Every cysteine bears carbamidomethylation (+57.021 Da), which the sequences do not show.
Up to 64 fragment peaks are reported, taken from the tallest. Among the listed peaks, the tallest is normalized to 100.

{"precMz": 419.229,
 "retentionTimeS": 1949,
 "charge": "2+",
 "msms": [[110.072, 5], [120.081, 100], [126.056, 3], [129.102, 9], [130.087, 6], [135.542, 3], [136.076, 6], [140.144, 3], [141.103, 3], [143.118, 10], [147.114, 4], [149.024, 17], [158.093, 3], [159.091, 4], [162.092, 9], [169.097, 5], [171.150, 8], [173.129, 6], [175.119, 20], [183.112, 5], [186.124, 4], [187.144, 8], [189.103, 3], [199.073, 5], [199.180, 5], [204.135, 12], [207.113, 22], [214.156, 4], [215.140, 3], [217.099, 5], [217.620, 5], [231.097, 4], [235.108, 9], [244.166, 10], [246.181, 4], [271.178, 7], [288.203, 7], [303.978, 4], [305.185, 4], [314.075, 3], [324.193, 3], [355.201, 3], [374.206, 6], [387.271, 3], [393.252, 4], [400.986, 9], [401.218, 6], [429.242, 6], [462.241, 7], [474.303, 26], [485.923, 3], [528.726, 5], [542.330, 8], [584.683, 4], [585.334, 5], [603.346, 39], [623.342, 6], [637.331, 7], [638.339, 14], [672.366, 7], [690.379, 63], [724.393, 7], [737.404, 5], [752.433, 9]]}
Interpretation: FSESVLR
P(correct): 99%
Modifications: none
Theoretical neutral mass: 836.4392 Da
Cleavages seen: 6 of 6
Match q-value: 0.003
Source protein: Chromobox protein homolog 6 (CBX6, O95503)
Protein positions: 215-221
Peak assignments: 120.081 (Imm-F), 158.093 (y1-NH3), 175.119 (y1), 207.113 (a2), 217.099 (b2-H2O), 235.108 (b2), 271.178 (y2-NH3), 288.203 (y2), 387.271 (y3), 474.303 (y4), 585.334 (y5-H2O), 603.346 (y5), 672.366 (y6-H2O), 690.379 (y6)

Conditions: The material is from Homo sapiens. For digestion, trypsin was used. These are HCD spectra acquired on Q Exactive.